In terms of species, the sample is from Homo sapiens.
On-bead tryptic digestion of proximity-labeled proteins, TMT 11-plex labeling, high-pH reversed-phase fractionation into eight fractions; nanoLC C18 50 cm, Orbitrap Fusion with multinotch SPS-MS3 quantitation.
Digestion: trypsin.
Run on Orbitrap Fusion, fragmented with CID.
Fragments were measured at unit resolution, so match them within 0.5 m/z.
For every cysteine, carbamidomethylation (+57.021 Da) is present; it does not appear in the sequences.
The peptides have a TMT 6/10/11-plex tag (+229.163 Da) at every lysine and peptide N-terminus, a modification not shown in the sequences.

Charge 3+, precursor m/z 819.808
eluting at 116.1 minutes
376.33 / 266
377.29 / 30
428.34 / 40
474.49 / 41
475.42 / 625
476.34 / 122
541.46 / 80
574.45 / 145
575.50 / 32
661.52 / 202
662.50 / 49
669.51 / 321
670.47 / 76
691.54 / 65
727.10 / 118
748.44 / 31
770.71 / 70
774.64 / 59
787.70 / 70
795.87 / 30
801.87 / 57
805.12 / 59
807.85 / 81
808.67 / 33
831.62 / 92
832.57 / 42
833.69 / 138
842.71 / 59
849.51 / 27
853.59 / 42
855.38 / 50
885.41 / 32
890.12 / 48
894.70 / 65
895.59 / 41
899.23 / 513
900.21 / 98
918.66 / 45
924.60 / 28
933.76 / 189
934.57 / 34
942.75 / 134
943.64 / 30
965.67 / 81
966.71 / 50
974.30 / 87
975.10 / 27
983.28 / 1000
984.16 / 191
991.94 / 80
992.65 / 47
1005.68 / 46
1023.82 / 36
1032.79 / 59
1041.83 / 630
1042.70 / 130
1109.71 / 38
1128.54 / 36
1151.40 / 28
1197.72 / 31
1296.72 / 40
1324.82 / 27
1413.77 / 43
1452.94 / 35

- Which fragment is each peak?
  y1 376.33 | y2 475.42 | y3 574.45 | y4 661.52 | y5 774.64 | y6 831.62 | y7 918.66 | b2 428.34 | b3 541.46 | b4 669.51 | b6 894.70 | b7 965.67 | b9 1109.71 | b11 1324.82 | b12^2+ 691.54 | b13 1452.94 | b13^2+ 727.10 | b17^2+ 899.23 | b18^2+ 942.75 | b20^2+ 1041.83 | b15-H2O^2+ 805.12 | b16-H2O^2+ 833.69 | b17-H2O^2+ 890.12 | b18-H2O^2+ 933.76 | b19-H2O^2+ 983.28 | y1 M+1 377.29 | y2 M+1 476.34 | y3 M+1 575.50 | y4 M+1 662.50 | b4 M+1 670.47 | y6 M+1 832.57 | b6 M+1 895.59 | b7 M+1 966.71

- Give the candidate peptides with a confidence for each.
  VVLQPQAGSSQGASSGLSVVK (0.99)

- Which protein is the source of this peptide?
  Chromodomain-helicase-DNA-binding protein 8 (CHD8, Q9HCK8), residues 400 to 420.